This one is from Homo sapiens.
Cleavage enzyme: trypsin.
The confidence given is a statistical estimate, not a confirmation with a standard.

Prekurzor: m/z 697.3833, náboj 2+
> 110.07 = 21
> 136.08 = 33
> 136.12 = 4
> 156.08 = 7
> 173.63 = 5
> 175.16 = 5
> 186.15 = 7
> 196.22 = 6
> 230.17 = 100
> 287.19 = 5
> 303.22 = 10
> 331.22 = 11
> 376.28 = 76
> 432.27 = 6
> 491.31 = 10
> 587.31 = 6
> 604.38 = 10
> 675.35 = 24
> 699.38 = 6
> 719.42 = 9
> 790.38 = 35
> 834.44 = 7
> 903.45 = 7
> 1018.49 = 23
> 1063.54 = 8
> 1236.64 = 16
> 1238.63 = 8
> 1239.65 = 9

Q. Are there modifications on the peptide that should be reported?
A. Yes, report a TMT 6/10/11-plex tag on the N-terminus and a TMT 6/10/11-plex tag on K8.

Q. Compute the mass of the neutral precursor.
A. The neutral mass is 1392.752 Da, from (m/z − 1.00728) × 2.

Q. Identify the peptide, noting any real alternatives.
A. [+229.1629]-TTQDDLDK[+229.1629], 99%

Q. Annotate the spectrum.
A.
| m/z | ion |
|---|---|
| 230.17 | tag ion |
| 376.28 | y1 |
| 790.38 | b5 |
| 675.35 | b4 |
| 1018.49 | b7 |
| 331.22 | b1 |
| 491.31 | y2 |
| 303.22 | a1 |
| 604.38 | y3 |
| 719.42 | y4 |
| 1063.54 | y7 |
| 834.44 | y5 |
| 903.45 | b6 |
| 432.27 | b2 |

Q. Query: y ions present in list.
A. y1, y2, y3, y4, y5 and y7.

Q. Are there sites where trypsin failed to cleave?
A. Count: 0.

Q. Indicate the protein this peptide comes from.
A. Mitogen-activated protein kinase kinase kinase 2 (MAP3K2, Q9Y2U5), residues 94 to 101.

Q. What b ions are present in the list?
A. b1, b2, b4, b5, b6 and b7.